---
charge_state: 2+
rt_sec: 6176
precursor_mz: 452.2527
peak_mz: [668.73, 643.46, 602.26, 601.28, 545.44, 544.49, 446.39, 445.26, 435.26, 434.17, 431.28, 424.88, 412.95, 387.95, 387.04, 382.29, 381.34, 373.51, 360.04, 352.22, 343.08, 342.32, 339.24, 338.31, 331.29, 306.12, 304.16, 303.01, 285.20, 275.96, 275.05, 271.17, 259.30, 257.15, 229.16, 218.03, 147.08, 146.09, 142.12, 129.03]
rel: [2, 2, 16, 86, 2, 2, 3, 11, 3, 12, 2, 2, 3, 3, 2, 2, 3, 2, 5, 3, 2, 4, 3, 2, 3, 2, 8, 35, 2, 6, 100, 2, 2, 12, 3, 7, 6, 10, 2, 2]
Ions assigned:
147.08: y1 +K
218.03: y2 +A
331.29: y3 +L
445.26: y4 +N
601.28: y6 +GV
303.01: b2 +(+26)-EF
360.04: b3 +G
129.03: y1-H2O
285.20: b2-H2O
275.05: a2
446.39: y4 isotope
602.26: y6 isotope
Possible identities:
1. (+26)-EFGVNLAK - 0.75
Measured neutral mass: 902.491 Da

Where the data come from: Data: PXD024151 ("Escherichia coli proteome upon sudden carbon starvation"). Species of origin: Escherichia coli. Sample conditions: material: cells. enzyme=trypsin. Acquisition: CID on LTQ Orbitrap Elite. Fragment m/z values are accurate only to about 0.5.